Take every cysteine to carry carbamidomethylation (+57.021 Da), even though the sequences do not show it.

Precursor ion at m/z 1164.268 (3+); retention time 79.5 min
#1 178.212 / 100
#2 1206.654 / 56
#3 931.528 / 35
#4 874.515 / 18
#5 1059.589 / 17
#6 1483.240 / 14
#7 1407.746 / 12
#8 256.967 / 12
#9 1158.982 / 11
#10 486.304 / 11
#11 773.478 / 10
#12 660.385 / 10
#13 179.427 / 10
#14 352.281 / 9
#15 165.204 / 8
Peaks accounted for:
- 660.385: y5
- 874.515: y7 +TL
- 931.528: y8 +G
- 1059.589: y9 +Q
- 1206.654: y10 +F
- 1483.240: y27(2+)
Ranked matches:
* LLSLVDSAGQRDETGNNSVQTVFQGTLAATK[GG]R [uncertain, 60%]

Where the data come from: Sample source (organism): Homo sapiens. Sample details: strain: HEK293T; material: cells; genotype: mysterin wild type overexpression; extract: K-ε-GG ubiquitin remnant peptide enrichment. Digestion enzyme: trypsin. Data were collected with HCD fragmentation on Orbitrap Fusion Lumos.